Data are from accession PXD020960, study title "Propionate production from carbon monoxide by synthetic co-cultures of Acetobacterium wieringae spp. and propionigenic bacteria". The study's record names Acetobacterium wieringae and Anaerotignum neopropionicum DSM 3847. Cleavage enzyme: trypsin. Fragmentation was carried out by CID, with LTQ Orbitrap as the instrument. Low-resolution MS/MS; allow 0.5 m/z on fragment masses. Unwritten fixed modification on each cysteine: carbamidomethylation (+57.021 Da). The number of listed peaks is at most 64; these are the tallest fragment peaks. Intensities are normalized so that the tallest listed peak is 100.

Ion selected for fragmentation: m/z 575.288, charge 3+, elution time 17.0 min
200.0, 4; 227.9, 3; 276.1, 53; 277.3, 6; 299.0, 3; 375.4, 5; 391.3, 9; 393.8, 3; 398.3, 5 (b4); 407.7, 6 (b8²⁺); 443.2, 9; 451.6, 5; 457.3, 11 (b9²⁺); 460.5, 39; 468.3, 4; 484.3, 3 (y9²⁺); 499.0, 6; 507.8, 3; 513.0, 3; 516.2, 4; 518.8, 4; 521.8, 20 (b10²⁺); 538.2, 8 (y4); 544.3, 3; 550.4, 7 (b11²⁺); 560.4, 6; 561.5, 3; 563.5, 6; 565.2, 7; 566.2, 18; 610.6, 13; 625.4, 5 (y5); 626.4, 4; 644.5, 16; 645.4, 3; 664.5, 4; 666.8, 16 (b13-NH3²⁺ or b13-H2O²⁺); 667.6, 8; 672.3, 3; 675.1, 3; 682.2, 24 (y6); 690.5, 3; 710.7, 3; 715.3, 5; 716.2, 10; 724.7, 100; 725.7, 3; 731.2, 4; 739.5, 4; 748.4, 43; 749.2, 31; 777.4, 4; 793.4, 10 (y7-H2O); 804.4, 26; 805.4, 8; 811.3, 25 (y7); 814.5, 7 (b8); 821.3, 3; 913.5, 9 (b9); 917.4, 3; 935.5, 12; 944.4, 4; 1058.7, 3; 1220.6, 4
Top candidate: KAVVACQGVEGSYAER - 99%
Mods: only the fixed ones
Calculated monoisotopic mass: 1722.8359 Da
Backbone bonds with an ion: 7 of 15
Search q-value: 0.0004
From protein: Bifunctional chorismate mutase/prephenate dehydratase (pheA, A0A136WFM1)
Observed mass: 1722.842 Da
Stretches of unproven order: K1-V4, A5-Q7, Y13-R16